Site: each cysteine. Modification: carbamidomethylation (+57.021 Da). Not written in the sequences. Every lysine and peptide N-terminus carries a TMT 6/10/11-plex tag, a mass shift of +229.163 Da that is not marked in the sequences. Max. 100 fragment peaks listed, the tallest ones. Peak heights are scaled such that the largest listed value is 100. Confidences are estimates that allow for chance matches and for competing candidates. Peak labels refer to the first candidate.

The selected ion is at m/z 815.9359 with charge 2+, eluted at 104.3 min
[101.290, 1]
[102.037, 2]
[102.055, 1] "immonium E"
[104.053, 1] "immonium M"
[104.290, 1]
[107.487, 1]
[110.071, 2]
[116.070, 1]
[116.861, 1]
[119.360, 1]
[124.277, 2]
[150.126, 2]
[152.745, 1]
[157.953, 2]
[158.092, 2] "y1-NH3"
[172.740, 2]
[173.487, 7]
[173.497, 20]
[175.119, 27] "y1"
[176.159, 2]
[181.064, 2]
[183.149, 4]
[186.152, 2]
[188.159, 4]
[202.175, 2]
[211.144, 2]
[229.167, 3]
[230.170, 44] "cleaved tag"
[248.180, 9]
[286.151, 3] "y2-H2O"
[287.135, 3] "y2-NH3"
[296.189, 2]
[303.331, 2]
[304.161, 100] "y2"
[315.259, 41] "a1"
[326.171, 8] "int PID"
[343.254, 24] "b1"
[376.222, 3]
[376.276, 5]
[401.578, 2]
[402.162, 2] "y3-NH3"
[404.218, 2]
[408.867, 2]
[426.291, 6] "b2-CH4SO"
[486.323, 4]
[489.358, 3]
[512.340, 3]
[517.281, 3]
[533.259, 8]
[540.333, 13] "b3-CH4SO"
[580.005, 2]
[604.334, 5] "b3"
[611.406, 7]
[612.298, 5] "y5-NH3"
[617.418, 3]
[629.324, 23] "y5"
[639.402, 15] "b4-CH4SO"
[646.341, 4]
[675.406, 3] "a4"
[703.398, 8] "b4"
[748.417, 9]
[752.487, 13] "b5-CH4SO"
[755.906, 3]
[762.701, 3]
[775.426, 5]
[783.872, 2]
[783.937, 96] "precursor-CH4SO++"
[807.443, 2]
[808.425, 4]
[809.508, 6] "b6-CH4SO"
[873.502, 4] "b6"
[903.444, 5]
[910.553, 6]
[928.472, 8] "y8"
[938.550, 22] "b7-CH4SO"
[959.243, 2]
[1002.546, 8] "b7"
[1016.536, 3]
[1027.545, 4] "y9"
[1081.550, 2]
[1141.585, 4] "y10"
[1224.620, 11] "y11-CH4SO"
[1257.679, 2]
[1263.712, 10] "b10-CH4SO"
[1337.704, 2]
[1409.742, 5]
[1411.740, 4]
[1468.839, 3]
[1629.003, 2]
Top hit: IM[Oxidation]NVIGEPIDER
Assignment confidence: almost certain
Other possibilities: n/a
Mods: oxidation on M2
Formula: C67[13C]4H120N17[15N]O23S
Precursor error: -1.6 ppm
Bonds covered: 8 of 11
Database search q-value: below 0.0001
Observed mass: 1629.857 Da

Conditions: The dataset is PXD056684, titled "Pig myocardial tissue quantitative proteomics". The sample analysed here came from Sus scrofa domesticus. Conditions of this sample: strain: Large White; material: myocardial tissue. The proteins had been digested by trypsin. These are HCD spectra acquired on Orbitrap Fusion.